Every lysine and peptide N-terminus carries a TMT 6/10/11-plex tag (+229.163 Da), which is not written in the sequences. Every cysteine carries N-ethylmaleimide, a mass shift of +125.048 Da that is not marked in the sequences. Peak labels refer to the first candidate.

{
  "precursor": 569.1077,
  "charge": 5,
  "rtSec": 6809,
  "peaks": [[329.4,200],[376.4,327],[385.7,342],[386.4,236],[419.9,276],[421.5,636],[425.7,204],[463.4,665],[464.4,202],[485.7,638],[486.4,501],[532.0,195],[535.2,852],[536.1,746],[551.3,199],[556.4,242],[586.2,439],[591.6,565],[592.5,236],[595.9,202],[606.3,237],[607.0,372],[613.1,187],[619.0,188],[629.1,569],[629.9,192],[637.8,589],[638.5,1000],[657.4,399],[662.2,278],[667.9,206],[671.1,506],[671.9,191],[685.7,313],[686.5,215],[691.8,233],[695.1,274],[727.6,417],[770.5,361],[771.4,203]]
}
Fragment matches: y(1) 376.4; y(2) 463.4; y(8)++ 532.0; y(11)++ 695.1; b(1) 329.4; b(4) 657.4; b(5) 770.5; b(11)++ 671.1; b(12)++ 727.6; y(2) M+1 464.4; b(5) M+1 771.4
Suggested sequence: VQEAIAEVAAELNPDGSAQQQSK (good)
Chemical formula: C115[13C]8H203N31[15N]2O43 | Error: +3.5 ppm | Share of listed intensity explained: 25% | Bonds covered: 8 of 22 | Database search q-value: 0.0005 | Source protein: Glycerol-3-phosphate acyltransferase 1, mitochondrial (Gpam, Q61586) | Protein positions: 139-161 | Species: Mus musculus | Measured neutral mass: 2840.502 Da | Order taken from the database: Q2-A4, A6-E11, N13-D15, G16-Q21

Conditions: The sample material stems from Mus musculus. The proteins were cleaved with trypsin. Measured on LTQ Orbitrap Velos (CID). MS2 resolution: low (0.5 m/z tolerance).